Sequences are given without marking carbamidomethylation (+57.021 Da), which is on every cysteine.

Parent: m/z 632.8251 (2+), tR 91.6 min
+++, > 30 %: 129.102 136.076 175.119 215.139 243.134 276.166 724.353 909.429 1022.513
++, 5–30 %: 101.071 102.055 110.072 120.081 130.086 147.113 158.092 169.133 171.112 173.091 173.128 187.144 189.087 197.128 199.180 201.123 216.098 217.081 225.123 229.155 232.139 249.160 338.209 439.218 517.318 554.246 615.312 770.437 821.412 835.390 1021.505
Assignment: ELLGQGIDYEK (prob. 0.99)
Formula: C56H89N13O20 | Monoisotopic mass: 1263.6347 Da | Mass error: +0.8 ppm | Explained intensity: 60% | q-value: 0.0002 | From protein: COMM domain-containing protein 4 (COMMD4, Q9H0A8) | Observed mass: 1263.636 Da | Order not shown by the fragments: E1-L2, G4-Q5, G6-I7, Y9-E10
Ions assigned: {"147.113": "y1", "439.218": "y3", "554.246": "y4", "724.353": "y6", "909.429": "y8", "1022.513": "y9", "243.134": "b2", "129.102": "y1-18", "130.086": "y1-17", "835.390": "y7-17", "225.123": "b2-18", "338.209": "b3-18", "102.055": "a1", "215.139": "a2", "171.112": "int(LG)", "101.071": "imm Q", "136.076": "imm Y"}

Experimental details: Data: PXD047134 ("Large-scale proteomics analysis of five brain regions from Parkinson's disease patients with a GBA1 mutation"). The specimen is from Homo sapiens. Conditions of this sample: material: brain tissue; clinical group: idiopathic Parkinson's disease. The protein sample was treated with trypsin for digestion. Acquisition: HCD on Q Exactive HF.